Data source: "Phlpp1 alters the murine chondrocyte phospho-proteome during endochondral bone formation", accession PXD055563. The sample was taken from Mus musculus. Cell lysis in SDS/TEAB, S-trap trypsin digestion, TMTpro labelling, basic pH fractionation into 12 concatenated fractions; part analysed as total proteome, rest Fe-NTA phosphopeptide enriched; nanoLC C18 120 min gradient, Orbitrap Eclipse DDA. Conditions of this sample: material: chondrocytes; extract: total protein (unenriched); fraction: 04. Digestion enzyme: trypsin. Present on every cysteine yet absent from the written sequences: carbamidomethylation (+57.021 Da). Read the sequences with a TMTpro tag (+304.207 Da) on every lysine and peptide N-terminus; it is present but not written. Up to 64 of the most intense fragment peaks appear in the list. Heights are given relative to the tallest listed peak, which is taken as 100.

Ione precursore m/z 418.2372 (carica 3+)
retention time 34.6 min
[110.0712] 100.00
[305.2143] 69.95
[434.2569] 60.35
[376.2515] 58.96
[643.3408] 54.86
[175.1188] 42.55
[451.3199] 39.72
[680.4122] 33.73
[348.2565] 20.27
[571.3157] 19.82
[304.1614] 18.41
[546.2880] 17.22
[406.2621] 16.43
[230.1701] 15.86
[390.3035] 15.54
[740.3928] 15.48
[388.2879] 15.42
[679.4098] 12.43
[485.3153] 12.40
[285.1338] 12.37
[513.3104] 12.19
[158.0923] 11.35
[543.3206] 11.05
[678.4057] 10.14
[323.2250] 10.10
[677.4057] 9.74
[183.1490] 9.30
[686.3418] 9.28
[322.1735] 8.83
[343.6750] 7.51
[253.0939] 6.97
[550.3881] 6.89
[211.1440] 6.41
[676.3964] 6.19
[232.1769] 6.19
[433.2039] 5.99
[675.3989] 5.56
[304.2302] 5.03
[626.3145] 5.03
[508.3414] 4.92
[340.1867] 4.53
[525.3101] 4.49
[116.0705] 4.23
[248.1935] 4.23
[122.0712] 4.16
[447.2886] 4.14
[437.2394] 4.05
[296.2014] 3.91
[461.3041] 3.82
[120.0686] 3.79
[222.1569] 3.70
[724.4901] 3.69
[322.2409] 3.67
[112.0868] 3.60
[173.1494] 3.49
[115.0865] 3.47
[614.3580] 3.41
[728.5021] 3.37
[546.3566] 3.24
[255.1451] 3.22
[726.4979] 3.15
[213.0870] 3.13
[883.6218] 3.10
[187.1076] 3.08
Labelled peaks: 110.0712 imm(H) | 112.0868 imm(R-NH3) | 158.0923 y1-NH3 | 175.1188 y1 | 183.1490 internal PL-CO | 211.1440 internal PL | 304.1614 y2 | 305.2143 cleaved tag | 322.1735 y5++ | 340.1867 internal PLE | 348.2565 a1 | 376.2515 b1 | 433.2039 y3 | 437.2394 internal PPLE | 485.3153 a2 | 513.3104 b2 | 546.2880 y4 | 626.3145 y5-NH3 | 643.3408 y5 | 740.3928 y6
Hits:
* AHPPLEER	99%
Mass error: +0.1 ppm
Bond coverage: 7 of 7
Protein match: Protein N-terminal asparagine amidohydrolase (Ntan1, Q64311)
Species: Mus musculus
Measured neutral mass: 1251.690 Da
Stretches of unproven order: none